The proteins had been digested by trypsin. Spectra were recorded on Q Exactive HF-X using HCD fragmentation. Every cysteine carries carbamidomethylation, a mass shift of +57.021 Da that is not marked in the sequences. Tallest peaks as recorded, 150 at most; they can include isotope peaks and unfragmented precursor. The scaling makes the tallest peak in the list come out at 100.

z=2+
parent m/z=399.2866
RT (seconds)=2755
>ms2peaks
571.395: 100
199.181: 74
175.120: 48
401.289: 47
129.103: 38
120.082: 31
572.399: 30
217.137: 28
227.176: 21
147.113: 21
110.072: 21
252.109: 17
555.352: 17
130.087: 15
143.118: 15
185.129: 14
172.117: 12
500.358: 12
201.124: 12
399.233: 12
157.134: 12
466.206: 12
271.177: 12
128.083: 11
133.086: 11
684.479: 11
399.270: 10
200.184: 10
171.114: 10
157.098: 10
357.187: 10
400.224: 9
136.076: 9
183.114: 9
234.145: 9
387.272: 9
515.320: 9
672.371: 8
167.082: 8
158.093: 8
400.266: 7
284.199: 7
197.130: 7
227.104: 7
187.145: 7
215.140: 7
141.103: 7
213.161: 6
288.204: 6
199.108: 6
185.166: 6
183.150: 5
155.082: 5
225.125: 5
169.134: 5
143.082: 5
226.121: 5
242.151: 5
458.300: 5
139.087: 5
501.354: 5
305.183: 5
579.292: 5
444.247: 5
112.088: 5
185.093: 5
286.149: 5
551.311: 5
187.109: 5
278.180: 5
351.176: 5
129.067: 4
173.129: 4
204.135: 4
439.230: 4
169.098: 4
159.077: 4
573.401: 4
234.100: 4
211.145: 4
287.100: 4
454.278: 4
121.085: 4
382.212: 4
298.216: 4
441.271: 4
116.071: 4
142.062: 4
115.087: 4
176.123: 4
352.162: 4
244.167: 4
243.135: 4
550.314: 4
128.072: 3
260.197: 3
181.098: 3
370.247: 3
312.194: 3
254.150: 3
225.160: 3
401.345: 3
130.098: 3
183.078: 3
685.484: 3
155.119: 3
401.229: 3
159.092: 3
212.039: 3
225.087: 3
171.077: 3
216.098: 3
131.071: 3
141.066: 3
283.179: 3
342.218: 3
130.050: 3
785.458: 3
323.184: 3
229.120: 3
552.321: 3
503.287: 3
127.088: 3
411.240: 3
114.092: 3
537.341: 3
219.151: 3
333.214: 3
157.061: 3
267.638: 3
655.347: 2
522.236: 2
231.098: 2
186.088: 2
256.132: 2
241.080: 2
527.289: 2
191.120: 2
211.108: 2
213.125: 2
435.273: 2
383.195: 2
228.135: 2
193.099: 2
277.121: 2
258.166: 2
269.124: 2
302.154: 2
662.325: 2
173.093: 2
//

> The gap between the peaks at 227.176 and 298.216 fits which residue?
Gap: 71.040 | Match: alanine (A) | Residue mass: 71.037

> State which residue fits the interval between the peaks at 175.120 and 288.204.
Delta = 113.084; match: leucine or isoleucine (L/I) (residue mass 113.084).

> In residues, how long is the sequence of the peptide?
The peptide is 7 residues long.

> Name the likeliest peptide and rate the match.
1. LIALVIR (99%)

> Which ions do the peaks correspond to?
175.12 [y1]; 288.20 [y2]; 387.27 [y3]; 500.36 [y4]; 571.40 [y5]; 684.48 [y6]; 227.18 [b2]; 298.22 [b3]; 158.09 [y1-17]; 271.18 [y2-17]; 370.25 [y3-17]; 199.18 [a2]; 284.20 [internal-ALV]; 112.09 [imm(R-17)]; 176.12 [y1 M+1]; 200.18 [a2 M+1]; 572.40 [y5 M+1]; 573.40 [y5 M+2]; 685.48 [y6 M+1]

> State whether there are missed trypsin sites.
No.

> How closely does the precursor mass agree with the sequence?
The calculated m/z comes out at 399.2840, for an error of +6.5 ppm.

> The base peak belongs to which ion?
That's y5 at m/z 571.395, in other words the last 5 residues (ALVIR), charge 1+.

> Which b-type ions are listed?
b2 and b3.